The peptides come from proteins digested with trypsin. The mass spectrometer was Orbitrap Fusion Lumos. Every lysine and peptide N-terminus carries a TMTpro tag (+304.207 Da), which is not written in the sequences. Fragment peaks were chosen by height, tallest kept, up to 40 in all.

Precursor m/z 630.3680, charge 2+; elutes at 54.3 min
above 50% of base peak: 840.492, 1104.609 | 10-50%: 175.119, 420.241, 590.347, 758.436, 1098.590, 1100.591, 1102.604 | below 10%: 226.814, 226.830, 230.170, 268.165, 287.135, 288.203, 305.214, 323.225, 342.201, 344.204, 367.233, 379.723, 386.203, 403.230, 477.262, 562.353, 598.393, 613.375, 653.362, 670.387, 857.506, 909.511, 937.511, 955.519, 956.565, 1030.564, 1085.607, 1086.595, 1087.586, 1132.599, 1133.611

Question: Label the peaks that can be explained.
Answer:
y1+: 175.119
internal GIP: 268.165
y2-NH3+: 287.135
tag ion: 305.214
internal PAVV: 367.233
y3-NH3+: 386.203
y3+: 403.230
b1+: 420.241
b2+: 477.262
a3+: 562.353
b3+: 590.347
y6-NH3+: 653.362
y6+: 670.387
b5+: 758.436
y8+: 840.492
b6+: 857.506
b7+: 956.565
b8+: 1085.607

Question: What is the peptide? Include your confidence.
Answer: DGIPAVVER, very high